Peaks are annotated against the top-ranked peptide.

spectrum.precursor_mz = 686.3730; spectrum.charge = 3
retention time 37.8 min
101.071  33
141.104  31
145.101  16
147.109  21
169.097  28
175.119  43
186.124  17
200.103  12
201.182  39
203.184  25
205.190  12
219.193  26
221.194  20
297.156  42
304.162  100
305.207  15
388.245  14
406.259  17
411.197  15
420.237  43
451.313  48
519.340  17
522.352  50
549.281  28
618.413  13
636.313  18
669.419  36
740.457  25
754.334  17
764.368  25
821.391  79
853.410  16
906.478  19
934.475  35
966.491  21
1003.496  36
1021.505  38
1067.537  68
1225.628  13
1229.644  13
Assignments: 451.31 y1 +K[iTRAQ8plex], 522.35 y2 +A, 669.42 y3 +F, 740.46 y4 +A, 420.24 b1 +[iTRAQ8plex]-D, 549.28 b2 +E, 636.31 b3 +S, 764.37 b4 +Q, 821.39 b5 +G, 934.48 b6 +L, 1021.51 b7 +S, 1003.50 b7-18, 906.48 a6, 297.16 int(PAQ), 101.07 immonium Q
Proposed peptide: [iTRAQ8plex]-DESQGLSPAQAFAK[iTRAQ8plex] (almost certain)
Elemental formula: C76[13C]14H145N23[15N]2O29 | Mass error: -3.8 ppm | Share of listed intensity explained: 47% | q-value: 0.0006

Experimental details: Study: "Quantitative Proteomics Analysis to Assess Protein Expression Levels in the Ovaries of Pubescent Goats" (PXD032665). The sample comes from Capra hircus. Sample details: strain: Anhui white goat; material: ovary; itraq mix: prepubertal and pubertal ovaries. Enzymatic digestion was performed using trypsin. Which instrument? Q Exactive HF.